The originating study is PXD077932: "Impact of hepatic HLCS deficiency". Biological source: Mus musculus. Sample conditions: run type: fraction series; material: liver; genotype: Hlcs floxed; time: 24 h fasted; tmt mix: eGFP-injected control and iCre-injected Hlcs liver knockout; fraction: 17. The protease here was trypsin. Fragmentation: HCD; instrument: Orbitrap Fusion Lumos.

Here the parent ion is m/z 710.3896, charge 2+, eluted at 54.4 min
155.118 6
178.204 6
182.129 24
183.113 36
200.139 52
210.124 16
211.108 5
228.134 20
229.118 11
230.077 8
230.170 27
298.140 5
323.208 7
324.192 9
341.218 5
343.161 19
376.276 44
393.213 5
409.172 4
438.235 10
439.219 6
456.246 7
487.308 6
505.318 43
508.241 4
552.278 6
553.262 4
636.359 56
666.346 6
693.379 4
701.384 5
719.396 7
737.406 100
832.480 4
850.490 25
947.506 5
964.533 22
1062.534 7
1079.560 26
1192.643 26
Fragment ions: y1 (376.276); y2 (505.318); y3 (636.359); y4 (737.406); y5 (850.490); y6 (964.533); y7 (1079.560); y8 (1192.643); b2 (228.134); b3 (341.218); b4 (456.246); y2-H2O (487.308); y4-H2O (719.396); y5-H2O (832.480); y6-NH3 (947.506); y7-NH3 (1062.534); b2-H2O (210.124); b2-NH3 (211.108); b3-H2O (323.208); b3-NH3 (324.192); b4-H2O (438.235); b4-NH3 (439.219); b5-H2O (552.278); b5-NH3 (553.262); b6-NH3 (666.346); a2 (200.139); parent-H2O++ (701.384); internal LD (229.118); internal DN (230.077); internal LDN (343.161); cleaved tag (230.170)
Top candidate: QVLDNLTMEK[TMT6plex]
Match probability: 0.99
Also possible: none
Formula: C58[13C]4H107N14[15N]O20S; Calculated monoisotopic mass: 1418.7642 Da; Mass error: +0.3 ppm; Intensity explained: 86%; Bond coverage: 8 of 9; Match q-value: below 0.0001; From protein: Keratin, type I cytoskeletal 9 (KRT9, P35527); Residues: 262-271; Measured neutral mass: 1418.765 Da